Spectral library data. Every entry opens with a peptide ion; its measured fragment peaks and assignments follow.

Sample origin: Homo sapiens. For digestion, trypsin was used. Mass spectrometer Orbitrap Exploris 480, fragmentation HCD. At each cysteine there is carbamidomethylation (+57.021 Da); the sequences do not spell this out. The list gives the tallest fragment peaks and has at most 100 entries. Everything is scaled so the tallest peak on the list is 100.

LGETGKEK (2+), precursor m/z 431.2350
110.071 2
129.101 26 y1-H2O+
130.085 6 y1-NH3+
141.065 2 int TG-H2O
143.117 12 a2+
147.112 7 y1+
159.075 4 int TG
171.112 23 b2+
175.118 4
186.122 14 int GK
187.070 8 int GE
213.086 2 int ET-H2O
231.096 1 int ET
240.132 3
258.142 5 y2-H2O+
269.159 1 int TGK-H2O
270.108 1 int GET-H2O
272.159 2 a3+
276.153 6 y2+
281.662 3 y5++
287.169 8 int TGK
288.117 3 int GET
297.154 1 int GKE-H2O
300.154 5 b3+
315.164 2 int GKE
327.129 2
328.173 2
337.177 12 y6-H2O++
345.141 1 int GETG
346.184 1 y6++
365.687 5 y7-H2O++
374.693 11 y7++
380.188 1
386.238 1 y3-H2O+
398.202 3
404.249 5 y3+
416.212 8 int ETGK
422.228 2 p-H2O++
443.258 1 y4-H2O+
455.223 3
461.269 16 y4+
473.232 3
509.233 1
527.239 4
544.304 3 y5-H2O+
545.248 3
562.316 35 y5+
566.254 1
574.281 1
584.266 4
585.260 1
602.274 11
620.285 2
655.340 2
673.347 8 y6-H2O+
691.357 18 y6+
697.348 2 b7-H2O+
712.356 2
715.358 2 b7+
730.368 13 y7-H2O+
733.368 1
748.379 100 y7+
Confidence: high

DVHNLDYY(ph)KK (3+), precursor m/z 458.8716
110.071 100 imm(H)
118.651 3
120.080 7
127.086 10
129.102 48 y1-H2O+
130.086 14 y1-NH3+
136.075 48 imm(Y)
142.085 5
143.117 9
147.112 25 y1+
159.112 7
169.096 5
170.493 4
171.111 3
175.118 26
183.111 7
187.086 5
187.107 76 a2+
187.141 3
195.087 4
200.139 9 int NL-CO
216.041 15 imm(Y(ph))
226.116 13
228.133 5 int NL
230.151 4
237.133 6 int VH
244.127 6
252.108 23 int HN
254.160 6
257.197 3 y2-H2O+
259.620 3 y3++
260.195 6
275.205 11 y2+
276.151 8
283.139 4
309.131 4
318.183 5
323.144 7
331.231 5
332.640 3 y4-NH3++
334.149 5 b3-H2O+
341.152 30 y4++
347.187 3
352.160 13 b3+
365.190 5 int HNL
372.129 10 int Y(ph)K
379.169 3
381.505 6
384.199 5
387.507 15 y8+++
387.841 16 y8+++ isotope
398.667 4 y5++
401.227 4
407.100 8 int YY(ph)
409.538 4
424.196 5
437.191 4
440.238 4
441.226 38
444.709 8
448.206 3
457.197 4
465.711 9
466.203 22 b4+
480.219 15 int HNLD
486.302 5
492.252 3
492.726 3
501.223 3
501.278 5
502.276 12
508.756 3
512.226 6 y7++
518.233 31 y3+
522.122 5 int DYY(ph)
541.271 4
558.293 23
559.299 37
572.237 4 y8-NH3++
579.283 10 b5+
580.754 15 y8++
582.324 4
622.305 5
630.822 5
634.310 4
672.378 4
681.297 21 y4+
694.316 9 b6+
702.316 5
711.385 4
728.402 6
729.404 22
796.322 15 y5+
816.434 21
824.459 5
906.252 3
909.403 8 y6+
935.492 6
952.508 6
1023.435 5 y7+
Confidence: high

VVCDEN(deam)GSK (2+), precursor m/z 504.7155
117.102 5
129.101 60 y1-H2O+
130.086 9 y1-NH3+
133.042 20 imm(C(cam))
147.112 37 y1+
150.937 3
151.994 3
157.096 51
169.305 3
169.502 4
171.148 100 a2+
175.118 11
199.144 19 b2+
200.137 14
201.086 4
218.149 68
234.145 4 y2+
251.998 3
276.065 12 int CD
286.138 35
287.141 49
287.177 4
291.164 34 y3+
302.146 5
329.180 22
330.183 45
347.192 17
348.194 33
357.178 9
358.177 15
389.166 4 y4-NH3+
405.108 7 int CDE
405.646 6 y7++
406.193 27 y4+
447.264 5
469.244 9
486.271 10
487.226 4
499.210 4
517.226 11 y5-H2O+
535.233 21 y5+
632.256 4
650.258 22 y6+
651.277 5
775.256 4
792.287 10 y7-H2O+
793.266 8 y7-NH3+
810.287 70 y7+
909.357 17 y8+
Confidence: high

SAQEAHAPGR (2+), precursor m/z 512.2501
110.071 52 imm(H)
115.050 11
126.091 7
128.081 6
129.065 6
129.101 34
130.086 26
131.081 66 a2+
133.042 27
136.075 6
147.112 40
155.117 15
157.060 7
159.075 44 b2+
159.112 5
169.097 7 int AP
173.128 37
175.118 32 y1+
176.102 8
183.076 6
184.072 6
199.069 8
200.102 11 int AQ
201.123 8
202.081 18
209.102 15 int AH
215.138 9
216.097 6
218.149 8
226.154 24
230.113 7 int QE-CO
232.139 5 y2+
240.096 8 int QE-H2O
241.081 8
243.133 9
258.107 19 int QE
258.144 9
269.152 32
269.648 9
270.107 5 b3-NH3+
280.139 10 int AHA
287.134 24 b3+
304.665 16 y6++
311.135 6 int AQE-H2O
312.120 6
312.165 14 y3-NH3+
315.200 28
329.144 14 int AQE
329.191 100 y3+
338.141 7
346.206 6
355.198 7
360.180 7 y7-H2O++
369.186 15 y7++
377.670 11
383.202 8 y4-NH3+
400.229 92 y4+
409.180 10 int EAHA
415.204 7
415.700 11
416.174 19 b4+
421.183 9
424.209 49 y8-H2O++
424.704 59 y8-NH3++
426.235 7
433.213 15 y8++
444.230 9
444.725 6
449.177 8
451.209 7
458.217 8
468.736 19 y9++
487.211 9 b5+
501.737 7
503.239 9 p-H2O++
503.740 9 p-NH3++
524.289 5
537.287 96 y5+
544.751 6
545.255 10
557.281 16
561.298 13
564.326 7
596.275 12 a6+
600.772 10
608.324 96 y6+
609.777 11
610.266 6
624.267 15 b6+
628.322 12
667.311 7 a7+
669.393 28
695.303 11 b7+
719.354 11 y7-H2O+
737.365 82 y7+
747.399 5
775.313 5
848.399 19 y8-NH3+
865.423 41 y8+
887.468 6
Confidence: high